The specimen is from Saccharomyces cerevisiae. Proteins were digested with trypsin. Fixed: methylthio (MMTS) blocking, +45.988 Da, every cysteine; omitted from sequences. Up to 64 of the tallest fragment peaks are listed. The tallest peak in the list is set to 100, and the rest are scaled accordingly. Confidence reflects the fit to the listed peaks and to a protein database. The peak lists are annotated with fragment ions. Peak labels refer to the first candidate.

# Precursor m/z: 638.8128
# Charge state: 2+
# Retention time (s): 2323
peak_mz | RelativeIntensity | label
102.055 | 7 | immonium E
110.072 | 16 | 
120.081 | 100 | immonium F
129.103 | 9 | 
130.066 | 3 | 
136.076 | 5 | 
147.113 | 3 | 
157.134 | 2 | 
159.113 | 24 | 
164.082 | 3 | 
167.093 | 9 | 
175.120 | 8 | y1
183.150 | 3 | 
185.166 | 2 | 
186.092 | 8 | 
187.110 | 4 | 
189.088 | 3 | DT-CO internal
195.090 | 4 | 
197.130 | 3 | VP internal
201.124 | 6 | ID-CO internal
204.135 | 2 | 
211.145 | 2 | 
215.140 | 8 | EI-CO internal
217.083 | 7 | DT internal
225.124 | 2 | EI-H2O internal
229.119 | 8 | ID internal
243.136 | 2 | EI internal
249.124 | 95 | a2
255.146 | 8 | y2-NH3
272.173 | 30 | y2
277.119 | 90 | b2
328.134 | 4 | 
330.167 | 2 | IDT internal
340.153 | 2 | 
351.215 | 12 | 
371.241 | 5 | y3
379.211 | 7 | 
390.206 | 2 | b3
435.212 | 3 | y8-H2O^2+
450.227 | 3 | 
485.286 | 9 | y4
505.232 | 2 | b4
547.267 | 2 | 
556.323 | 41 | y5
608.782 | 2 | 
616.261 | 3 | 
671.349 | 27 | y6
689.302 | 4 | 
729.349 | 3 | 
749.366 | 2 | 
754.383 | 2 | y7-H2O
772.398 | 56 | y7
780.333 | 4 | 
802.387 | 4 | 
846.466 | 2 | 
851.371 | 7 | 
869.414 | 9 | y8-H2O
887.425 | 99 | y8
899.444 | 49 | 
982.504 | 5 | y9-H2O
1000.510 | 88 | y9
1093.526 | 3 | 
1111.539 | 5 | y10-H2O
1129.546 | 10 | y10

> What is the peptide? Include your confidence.
FEIDTDANVPR
Assignment confidence: high, 99%